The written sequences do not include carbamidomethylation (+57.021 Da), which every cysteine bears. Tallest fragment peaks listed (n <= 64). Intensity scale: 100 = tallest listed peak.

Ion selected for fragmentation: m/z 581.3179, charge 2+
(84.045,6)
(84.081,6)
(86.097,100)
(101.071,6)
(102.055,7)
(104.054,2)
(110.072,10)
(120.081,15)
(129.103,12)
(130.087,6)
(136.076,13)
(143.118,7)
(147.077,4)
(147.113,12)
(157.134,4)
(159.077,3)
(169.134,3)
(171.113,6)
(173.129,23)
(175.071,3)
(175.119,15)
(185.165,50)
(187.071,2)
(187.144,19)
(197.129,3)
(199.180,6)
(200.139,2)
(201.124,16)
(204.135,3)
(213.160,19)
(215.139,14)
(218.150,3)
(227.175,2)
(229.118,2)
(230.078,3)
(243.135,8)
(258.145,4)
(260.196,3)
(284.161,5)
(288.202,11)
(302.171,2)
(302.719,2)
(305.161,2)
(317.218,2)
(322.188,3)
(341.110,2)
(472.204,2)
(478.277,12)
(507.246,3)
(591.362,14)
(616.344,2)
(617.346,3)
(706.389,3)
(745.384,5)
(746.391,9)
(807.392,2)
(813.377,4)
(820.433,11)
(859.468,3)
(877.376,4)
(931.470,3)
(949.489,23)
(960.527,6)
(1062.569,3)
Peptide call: VLENDIGVFR - very strong
Modified residues: none
Molecular formula: C52H84N14O16
Theoretical neutral mass: 1160.6190 Da
Mass error: +2.0 ppm
Matched intensity: 57%
Protein match: Intermediate filament protein ifd-2 (ifd-2, Q19782)
Protein positions: 82-91
Protein's organism: Caenorhabditis elegans
Fragment ions: imm. E-H2O 84.045, imm. L/I 86.097, imm. E 102.055, imm. F 120.081, internal IG-CO 143.118, internal IG 171.113, y1 175.119, a2 185.165, internal DI-CO 201.124, b2 213.160, internal LE-CO 215.139, internal DI 229.118, internal ND 230.078, internal LE 243.135, y2-NH3 305.161, y2 322.188, internal LEND 472.204, y4 478.277, y5 591.362, y6 706.389, y7 820.433, y8-H2O 931.470, y9 1062.569

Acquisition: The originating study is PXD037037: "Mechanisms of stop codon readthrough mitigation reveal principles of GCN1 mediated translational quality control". Species in the dataset: Caenorhabditis elegans and Homo sapiens. Peptides were produced with trypsin as the protease. Fragmentation by HCD; spectra measured on Q Exactive HF.